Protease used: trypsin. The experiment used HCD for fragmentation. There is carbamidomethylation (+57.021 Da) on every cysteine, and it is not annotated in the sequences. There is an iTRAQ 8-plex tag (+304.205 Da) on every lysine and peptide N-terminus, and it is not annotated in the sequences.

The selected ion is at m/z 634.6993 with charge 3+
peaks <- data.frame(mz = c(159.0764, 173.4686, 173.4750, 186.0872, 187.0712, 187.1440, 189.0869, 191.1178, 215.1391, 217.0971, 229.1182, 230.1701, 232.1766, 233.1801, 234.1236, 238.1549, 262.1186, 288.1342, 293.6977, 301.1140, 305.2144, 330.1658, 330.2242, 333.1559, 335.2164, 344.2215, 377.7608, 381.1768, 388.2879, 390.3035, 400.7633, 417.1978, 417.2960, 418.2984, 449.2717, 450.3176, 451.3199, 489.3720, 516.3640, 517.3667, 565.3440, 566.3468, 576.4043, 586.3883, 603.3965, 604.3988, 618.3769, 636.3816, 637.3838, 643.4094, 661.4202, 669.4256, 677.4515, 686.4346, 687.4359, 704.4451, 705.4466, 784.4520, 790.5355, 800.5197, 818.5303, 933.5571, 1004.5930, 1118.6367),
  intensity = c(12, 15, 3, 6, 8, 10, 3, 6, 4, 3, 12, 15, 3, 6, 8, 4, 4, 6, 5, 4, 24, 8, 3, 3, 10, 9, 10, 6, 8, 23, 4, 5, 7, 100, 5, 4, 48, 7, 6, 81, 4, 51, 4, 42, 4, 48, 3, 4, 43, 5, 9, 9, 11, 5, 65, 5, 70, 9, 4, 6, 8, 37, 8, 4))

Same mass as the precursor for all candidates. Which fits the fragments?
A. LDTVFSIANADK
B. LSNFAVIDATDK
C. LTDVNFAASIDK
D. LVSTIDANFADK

Chosen: D (LVSTIDANFADK).

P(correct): 0.99
Ions assigned:
ion	m/z
y1	451.3199
y2	566.3468
y3	637.3838
y4	784.4520
b1	418.2984
b2	517.3667
b3	604.3988
b4	705.4466
b5	818.5303
b6	933.5571
b7	1004.5930
b8	1118.6367
b3-H2O	586.3883
b4-H2O	687.4359
b5-H2O	800.5197
a1	390.3035
a2	489.3720
a3	576.4043
a4	677.4515
a5	790.5355
int. DA-CO	159.0764
int. AN	186.0872
int. DA	187.0712
int. TI-CO	187.1440
int. ST	189.0869
int. TI	215.1391
int. ID	229.1182
int. NF-CO	234.1236
int. NF	262.1186
int. DAN	301.1140
int. TID	330.1658
int. ANF	333.1559
int. STID	417.1978
cleaved tag	305.2144